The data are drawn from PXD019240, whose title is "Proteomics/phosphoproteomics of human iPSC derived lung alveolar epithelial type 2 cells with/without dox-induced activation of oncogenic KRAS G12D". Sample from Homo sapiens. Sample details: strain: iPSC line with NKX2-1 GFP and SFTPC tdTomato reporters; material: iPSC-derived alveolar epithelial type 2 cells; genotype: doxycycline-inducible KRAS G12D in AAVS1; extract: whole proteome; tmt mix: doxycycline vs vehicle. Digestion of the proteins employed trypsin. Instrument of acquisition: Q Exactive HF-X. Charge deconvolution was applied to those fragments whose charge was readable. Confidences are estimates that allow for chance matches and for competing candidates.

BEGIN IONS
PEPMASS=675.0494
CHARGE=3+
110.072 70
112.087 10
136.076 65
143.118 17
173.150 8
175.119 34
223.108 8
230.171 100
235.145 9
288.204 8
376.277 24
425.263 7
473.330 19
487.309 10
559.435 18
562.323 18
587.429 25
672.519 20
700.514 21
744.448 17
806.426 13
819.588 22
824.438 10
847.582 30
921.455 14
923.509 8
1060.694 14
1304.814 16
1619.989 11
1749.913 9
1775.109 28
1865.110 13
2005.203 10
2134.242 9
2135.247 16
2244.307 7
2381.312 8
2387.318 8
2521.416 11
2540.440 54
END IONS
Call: MQK[+229.1629]EITALAPSTM[+15.9949]K[+229.1629] - 10%; else [+229.1629]-SIGLWNYIEREGK[+229.1629] - 10%; else M[+15.9949]QK[+229.1629]EITALAPSTMK[+229.1629] - 5%; else anything else - 75%
Neutral mass: 2022.126 Da
Matched peaks under the best match:
230.171,tag ion
376.277,y1
744.448,y5-CH4SO
824.438,b13++